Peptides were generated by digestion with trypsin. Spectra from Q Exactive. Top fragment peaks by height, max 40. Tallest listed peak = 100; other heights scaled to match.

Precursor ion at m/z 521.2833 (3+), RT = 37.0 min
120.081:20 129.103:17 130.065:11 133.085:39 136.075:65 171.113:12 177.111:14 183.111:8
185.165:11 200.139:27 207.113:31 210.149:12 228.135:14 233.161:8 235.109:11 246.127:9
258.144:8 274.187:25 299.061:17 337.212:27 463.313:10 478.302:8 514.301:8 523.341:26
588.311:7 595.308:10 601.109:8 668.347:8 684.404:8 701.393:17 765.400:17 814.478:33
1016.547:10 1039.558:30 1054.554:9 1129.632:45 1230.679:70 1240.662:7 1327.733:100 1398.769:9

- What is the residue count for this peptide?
  13 residues long.

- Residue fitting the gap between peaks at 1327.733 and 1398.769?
  Difference 71.036, in line with alanine (A) (residue mass 71.037).

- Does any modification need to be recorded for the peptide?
  No reportable modification.

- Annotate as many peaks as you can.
  1327.73 y11
1230.68 y10
136.08 Y immonium
1129.63 y9
207.11 a2
274.19 y2
235.11 b2
1016.55 y8
1398.77 y12

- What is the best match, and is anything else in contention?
  #1 YAPTLQSIREEVR	99%